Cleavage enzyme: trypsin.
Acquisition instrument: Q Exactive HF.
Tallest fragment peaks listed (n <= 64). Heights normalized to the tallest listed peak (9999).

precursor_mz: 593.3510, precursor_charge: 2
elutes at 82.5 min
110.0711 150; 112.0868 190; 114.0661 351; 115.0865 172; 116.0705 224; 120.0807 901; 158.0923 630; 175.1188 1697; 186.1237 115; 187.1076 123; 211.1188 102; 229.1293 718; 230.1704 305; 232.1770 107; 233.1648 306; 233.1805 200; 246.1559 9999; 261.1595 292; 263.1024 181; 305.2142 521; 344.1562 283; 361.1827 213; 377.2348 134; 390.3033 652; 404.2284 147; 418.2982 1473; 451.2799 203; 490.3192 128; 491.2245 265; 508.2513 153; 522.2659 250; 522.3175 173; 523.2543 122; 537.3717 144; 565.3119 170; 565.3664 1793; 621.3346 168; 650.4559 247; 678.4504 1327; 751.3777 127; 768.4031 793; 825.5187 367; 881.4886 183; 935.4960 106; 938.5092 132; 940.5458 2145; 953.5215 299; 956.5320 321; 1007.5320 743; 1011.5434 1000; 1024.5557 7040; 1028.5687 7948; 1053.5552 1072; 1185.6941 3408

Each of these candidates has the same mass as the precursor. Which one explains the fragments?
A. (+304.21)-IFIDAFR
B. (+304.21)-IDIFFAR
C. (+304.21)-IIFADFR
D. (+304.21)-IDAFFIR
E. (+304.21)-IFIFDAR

The peptide is (+304.21)-IFIFDAR (E). Number of matched b and y ions: 7 for A, 5 for B, 5 for C, 3 for D and 11 for E.

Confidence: 0.99
Annotated peaks: imm. R-NH3 at 112.0868; imm. F at 120.0807; y1-NH3 at 158.0923; y1 at 175.1188; y2-NH3 at 229.1293; int FI-CO at 233.1648; y2 at 246.1559; int FI at 261.1595; int FD at 263.1024; whole tag at 305.2142; y3-NH3 at 344.1562; y3 at 361.1827; a1 at 390.3033; b1 at 418.2982; y4-NH3 at 491.2245; y4 at 508.2513; int FIFD at 523.2543; a2 at 537.3717; b2 at 565.3664; y5 at 621.3346; a3 at 650.4559; b3 at 678.4504; y6-NH3 at 751.3777; y6 at 768.4031; b4 at 825.5187; b5 at 940.5458; parent at 1185.6941